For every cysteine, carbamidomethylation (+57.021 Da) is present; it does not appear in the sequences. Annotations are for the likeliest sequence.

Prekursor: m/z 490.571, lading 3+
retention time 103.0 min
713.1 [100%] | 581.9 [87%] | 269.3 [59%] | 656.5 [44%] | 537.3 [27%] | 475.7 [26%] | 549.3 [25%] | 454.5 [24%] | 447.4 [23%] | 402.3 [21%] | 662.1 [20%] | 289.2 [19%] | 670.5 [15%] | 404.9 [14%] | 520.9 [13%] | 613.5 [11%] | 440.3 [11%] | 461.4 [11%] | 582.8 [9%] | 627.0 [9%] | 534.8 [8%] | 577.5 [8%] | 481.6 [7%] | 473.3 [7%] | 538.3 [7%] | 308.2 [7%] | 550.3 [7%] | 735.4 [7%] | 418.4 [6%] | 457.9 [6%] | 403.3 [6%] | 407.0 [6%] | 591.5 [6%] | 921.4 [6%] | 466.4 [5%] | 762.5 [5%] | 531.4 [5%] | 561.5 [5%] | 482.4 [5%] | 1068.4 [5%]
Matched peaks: [(581.9, "y(10)++"), (549.3, "y(5)"), (402.3, "y(4)"), (662.1, "y(11)++"), (289.2, "y(3)"), (404.9, "b(6)++"), (461.4, "b(7)++"), (534.8, "b(8)++"), (308.2, "b(2)"), (550.3, "y(5) iso1"), (457.9, "y(8)++"), (403.3, "y(4) iso1"), (591.5, "b(9)++"), (921.4, "b(7)"), (1068.4, "b(8)")]
First choice: FCTFHDIFIGGR 0.99
Mods: only the fixed ones; Elemental formula: C68H96N18O17S; Explained intensity: 36%; Neutral mass: 1468.691 Da; Residues whose order the peaks leave open: T3-F4, H5-D6, G10-R12

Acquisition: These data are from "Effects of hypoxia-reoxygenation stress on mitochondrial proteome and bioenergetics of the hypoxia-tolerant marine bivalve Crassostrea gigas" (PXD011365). The sample under study is from Magallana gigas. Sample details: material: gill mitochondria; extract: phosphoprotein-enriched mitochondrial proteins. The protease here was trypsin. Fragmented using CID. Fragment masses are of low resolution, good to about 0.5 m/z.